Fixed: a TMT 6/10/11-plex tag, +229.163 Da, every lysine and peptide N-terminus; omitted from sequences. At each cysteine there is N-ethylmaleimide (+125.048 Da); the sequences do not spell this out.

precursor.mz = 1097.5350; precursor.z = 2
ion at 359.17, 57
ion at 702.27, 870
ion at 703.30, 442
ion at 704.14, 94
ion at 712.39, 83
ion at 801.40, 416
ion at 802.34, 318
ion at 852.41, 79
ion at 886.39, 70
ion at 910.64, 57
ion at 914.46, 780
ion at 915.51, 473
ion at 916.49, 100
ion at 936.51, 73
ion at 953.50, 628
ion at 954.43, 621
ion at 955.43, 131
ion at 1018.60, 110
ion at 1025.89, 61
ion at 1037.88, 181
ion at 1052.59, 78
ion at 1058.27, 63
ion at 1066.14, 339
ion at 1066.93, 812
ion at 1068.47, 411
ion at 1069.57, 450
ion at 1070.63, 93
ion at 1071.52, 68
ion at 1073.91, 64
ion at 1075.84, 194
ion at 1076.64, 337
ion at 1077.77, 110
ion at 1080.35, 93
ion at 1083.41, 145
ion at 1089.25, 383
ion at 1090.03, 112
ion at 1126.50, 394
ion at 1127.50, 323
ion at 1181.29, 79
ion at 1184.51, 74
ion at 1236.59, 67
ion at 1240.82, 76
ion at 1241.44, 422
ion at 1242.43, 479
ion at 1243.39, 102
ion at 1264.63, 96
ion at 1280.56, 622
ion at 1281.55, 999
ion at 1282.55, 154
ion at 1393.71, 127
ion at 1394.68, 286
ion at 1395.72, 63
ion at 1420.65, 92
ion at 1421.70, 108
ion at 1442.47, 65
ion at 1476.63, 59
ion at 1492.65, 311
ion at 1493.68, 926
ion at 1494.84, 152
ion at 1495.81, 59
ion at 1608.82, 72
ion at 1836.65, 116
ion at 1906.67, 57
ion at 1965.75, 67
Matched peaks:
- 852.41: y7+
- 953.50: y8+
- 1068.47: y9+
- 1280.56: y11+
- 1393.71: y12+
- 1492.65: y13+
- 359.17: b1+
- 702.27: b3+
- 801.40: b4+
- 914.46: b5+
- 1126.50: b7+
- 1241.44: b8+
- 936.51: y8-NH3+
- 886.39: a5+
- 703.30: b3+ isotope
- 915.51: b5+ isotope
- 1127.50: b7+ isotope
Peptide candidates:
* ECDVLPDDTVSTLYNR [fairly high, 90%]
Formula: C91[13C]4H149N22[15N]O34S | Mass error: +4.2 ppm | Bonds covered: 7 of 15 | Species: Mus musculus

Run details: Organism of origin: Mus musculus. Cleavage enzyme: trypsin. The measurements used LTQ Orbitrap Velos as the mass spectrometer and CID for fragmentation. Fragment tolerance: 0.5 m/z.